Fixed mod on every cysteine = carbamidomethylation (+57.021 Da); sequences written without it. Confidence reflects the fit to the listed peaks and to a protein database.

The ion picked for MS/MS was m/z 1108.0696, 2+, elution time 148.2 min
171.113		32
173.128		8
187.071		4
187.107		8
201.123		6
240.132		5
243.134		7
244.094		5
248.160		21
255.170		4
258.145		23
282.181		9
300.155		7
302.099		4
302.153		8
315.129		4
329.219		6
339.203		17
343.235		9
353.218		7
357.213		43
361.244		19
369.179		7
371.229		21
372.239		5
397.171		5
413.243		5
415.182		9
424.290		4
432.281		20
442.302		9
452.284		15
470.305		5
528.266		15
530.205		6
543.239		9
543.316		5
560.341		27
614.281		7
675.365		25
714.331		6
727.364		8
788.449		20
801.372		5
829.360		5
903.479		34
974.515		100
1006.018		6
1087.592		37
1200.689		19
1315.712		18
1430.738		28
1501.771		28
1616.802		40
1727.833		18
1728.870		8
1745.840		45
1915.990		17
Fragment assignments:
248.160	y2
361.244	y3
432.281	y4
560.341	y5
675.365	y6
788.449	y7
903.479	y8
974.515	y9
1087.592	y10
1200.689	y11
1315.712	y12
1430.738	y13
1501.771	y14
1616.802	y15
1745.840	y16
187.107	b2
357.213	b4
343.235	y3-H2O
543.316	y5-NH3
1727.833	y16-H2O
1006.018	y19-H2O++
282.181	b3-H2O
339.203	b4-H2O
452.284	b5-H2O
329.219	a4
171.113	IG internal
173.128	SI-CO internal
187.071	DA internal
201.123	SI internal
240.132	SIG-H2O internal
243.134	IE internal
244.094	DQ internal
258.145	SIG internal
300.155	GIE internal
302.099	DAD internal
315.129	DQA internal
371.229	SIGI internal
413.243	IGIE internal
415.182	GIED internal
Interpretation: VSIGIEDADDLIADLDQALTK, secure
Modifications: none
Theoretical neutral mass: 2214.1267 Da
Precursor mass error: -0.9 ppm
Explained intensity: 84%
Backbone bonds with an ion: 17 of 20
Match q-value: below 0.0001
From protein: O-acetylhomoserine aminocarboxypropyltransferase (SPO1431, Q5LTI3)
Residues: 407-427
Protein's organism: Ruegeria pomeroyi
Neutral mass: 2214.125 Da
Order not fixed by the main ion series: V1-S2, I3-G4, T20-K21

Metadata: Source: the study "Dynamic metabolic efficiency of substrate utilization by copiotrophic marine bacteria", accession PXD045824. Species listed for the study: Alteromonas macleodii and Ruegeria pomeroyi DSS-3. The peptides result from digestion with trypsin. Note that the instrument was Orbitrap Fusion.